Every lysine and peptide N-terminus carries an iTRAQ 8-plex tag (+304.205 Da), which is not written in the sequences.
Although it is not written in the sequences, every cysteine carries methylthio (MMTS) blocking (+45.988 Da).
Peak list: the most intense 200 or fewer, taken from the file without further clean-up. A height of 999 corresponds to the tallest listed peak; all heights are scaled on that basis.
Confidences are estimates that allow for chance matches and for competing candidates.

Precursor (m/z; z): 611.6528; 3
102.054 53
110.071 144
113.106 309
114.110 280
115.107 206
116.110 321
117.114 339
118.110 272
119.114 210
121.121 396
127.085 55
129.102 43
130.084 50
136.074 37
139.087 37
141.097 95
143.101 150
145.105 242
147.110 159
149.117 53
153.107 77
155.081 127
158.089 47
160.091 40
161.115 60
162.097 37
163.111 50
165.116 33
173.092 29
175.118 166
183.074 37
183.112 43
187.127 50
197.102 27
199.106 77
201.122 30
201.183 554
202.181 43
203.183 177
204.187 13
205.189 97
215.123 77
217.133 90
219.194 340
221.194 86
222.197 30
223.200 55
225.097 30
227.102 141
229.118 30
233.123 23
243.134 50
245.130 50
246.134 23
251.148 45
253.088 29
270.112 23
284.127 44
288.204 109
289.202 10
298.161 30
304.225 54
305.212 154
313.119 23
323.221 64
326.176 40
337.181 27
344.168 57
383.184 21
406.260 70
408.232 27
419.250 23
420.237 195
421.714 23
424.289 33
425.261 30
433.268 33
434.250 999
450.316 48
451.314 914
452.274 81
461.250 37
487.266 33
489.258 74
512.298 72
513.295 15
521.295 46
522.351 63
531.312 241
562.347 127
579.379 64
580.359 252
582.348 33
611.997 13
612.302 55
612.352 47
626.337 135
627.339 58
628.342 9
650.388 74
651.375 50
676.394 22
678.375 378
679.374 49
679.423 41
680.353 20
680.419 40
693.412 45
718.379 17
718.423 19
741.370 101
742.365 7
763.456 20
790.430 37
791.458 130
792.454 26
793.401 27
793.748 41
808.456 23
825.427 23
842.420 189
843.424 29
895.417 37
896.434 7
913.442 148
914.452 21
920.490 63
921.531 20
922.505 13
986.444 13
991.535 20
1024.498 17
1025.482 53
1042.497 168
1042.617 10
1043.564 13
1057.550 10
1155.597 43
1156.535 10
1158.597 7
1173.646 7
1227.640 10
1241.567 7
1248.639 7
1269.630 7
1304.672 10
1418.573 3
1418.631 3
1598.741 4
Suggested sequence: EPFLEATDNSHLR
Confidence in the match: 0.99
Alternative assignments: none found
Calculated mass: 1831.9371 Da | Bonds covered: 12 of 12 | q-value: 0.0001 | Protein match: Squalene monooxygenase (SQLE, Q14534) | Observed mass: 1831.937 Da | Order taken from the database: none
Peak annotations:
- y1, 175.118
- y2, 288.204
- y3, 425.261
- y4, 512.298
- y5, 626.337
- y6, 741.370
- y7, 842.420
- y7²⁺, 421.714
- y8, 913.442
- y9, 1042.497
- y10, 1155.597
- b1, 434.250
- b2, 531.312
- b3, 678.375
- b4, 791.458
- b5, 920.490
- b6, 991.535
- y3-NH3, 408.232
- y8-NH3, 896.434
- y9-H2O, 1024.498
- y9-NH3, 1025.482
- b2-H2O, 513.295
- a1, 406.260
- a3, 650.388
- Imm-E, 102.054
- Imm-H, 110.071
- cleaved tag, 305.212
- tag reporter, 113.106
- tag reporter, 114.110
- tag reporter, 115.107
- tag reporter, 116.110
- tag reporter, 117.114
- tag reporter, 118.110
- tag reporter, 119.114
- tag reporter, 121.121
- y5 isotope, 627.339
- y5 2nd isotope, 628.342
- b3 isotope, 679.374
- y7 isotope, 843.424
- y8 isotope, 914.452

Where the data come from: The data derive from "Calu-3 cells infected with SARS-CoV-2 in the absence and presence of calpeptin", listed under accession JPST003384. Species of origin: Homo sapiens. Experimental condition: strain: Calu-3; material: cells. For digestion, trypsin was used. Tandem mass spectra were obtained on TripleTOF 5600.